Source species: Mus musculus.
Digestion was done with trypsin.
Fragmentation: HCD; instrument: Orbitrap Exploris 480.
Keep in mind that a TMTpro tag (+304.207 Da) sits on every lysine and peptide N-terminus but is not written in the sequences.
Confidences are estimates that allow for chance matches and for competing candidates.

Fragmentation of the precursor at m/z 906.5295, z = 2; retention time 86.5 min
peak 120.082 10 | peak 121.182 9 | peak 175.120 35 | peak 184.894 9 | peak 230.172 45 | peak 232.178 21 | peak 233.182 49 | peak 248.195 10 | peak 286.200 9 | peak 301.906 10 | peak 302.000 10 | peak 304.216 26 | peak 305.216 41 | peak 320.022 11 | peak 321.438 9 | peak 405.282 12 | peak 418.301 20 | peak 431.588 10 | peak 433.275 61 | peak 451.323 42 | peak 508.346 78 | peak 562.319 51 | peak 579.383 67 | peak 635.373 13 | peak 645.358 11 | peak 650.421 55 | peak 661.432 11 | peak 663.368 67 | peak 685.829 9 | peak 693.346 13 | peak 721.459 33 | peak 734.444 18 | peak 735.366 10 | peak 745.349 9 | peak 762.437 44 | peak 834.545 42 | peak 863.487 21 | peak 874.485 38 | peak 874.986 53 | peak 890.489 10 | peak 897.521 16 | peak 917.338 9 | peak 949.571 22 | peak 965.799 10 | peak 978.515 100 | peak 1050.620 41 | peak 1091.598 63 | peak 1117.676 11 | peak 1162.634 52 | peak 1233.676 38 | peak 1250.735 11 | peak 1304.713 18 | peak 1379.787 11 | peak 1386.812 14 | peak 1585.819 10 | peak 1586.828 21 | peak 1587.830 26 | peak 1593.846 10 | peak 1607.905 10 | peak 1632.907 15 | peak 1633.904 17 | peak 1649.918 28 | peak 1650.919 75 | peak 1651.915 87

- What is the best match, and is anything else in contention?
  QETVTDLAAAGK 99%

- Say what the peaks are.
    978.515 b6+
  508.346 y2+
  579.383 y3+
  663.368 b3+
  1091.598 b7+
  433.275 b1+
  650.421 y4+
  1162.634 b8+
  562.319 b2+
  762.437 b4+
  451.323 y1+
  834.545 y6+
  305.216 cleaved tag
  1050.620 y8+
  1233.676 b9+
  721.459 y5+
  949.571 y7+
  863.487 b5+
  1304.713 b10+
  734.444 a4+
  897.521 p-H2O++
  635.373 a3+
  405.282 a1+
  645.358 b3-H2O+
  1250.735 y10+
  1379.787 y11+

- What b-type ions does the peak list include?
  b1, b2, b3, b4, b5, b6, b7, b8, b9 and b10.

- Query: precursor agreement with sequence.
  Theoretical m/z 906.5216; mass error +8.8 ppm.

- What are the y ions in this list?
  y1, y2, y3, y4, y5, y6, y7, y8, y10 and y11.

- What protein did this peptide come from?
  Zinc finger and BTB domain-containing protein 38 (Zbtb38, Q3LR78), residues 101 to 112.